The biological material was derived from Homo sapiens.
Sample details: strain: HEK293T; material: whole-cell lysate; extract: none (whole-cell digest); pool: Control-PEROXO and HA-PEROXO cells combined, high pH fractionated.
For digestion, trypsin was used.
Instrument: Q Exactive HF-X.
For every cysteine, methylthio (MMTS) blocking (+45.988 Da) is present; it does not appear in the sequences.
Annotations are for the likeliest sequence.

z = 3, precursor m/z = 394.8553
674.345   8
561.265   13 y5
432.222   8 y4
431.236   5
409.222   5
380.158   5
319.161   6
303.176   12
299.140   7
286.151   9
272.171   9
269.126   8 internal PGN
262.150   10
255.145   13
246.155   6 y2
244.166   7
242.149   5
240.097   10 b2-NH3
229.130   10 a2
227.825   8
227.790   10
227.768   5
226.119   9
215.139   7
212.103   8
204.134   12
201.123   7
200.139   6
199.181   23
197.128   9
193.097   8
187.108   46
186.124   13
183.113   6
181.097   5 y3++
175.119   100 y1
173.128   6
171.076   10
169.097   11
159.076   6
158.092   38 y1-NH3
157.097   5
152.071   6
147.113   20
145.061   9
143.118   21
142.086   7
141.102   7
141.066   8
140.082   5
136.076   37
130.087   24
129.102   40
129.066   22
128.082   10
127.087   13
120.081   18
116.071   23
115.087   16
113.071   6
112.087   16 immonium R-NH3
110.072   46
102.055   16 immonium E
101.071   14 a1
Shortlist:
1) QQPPGNEADAR - 99%
Molecular formula: C47H75N17O19
Mass error: +1.3 ppm
Matched intensity: 27%
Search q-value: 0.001
Order not shown by the fragments: Q1-N6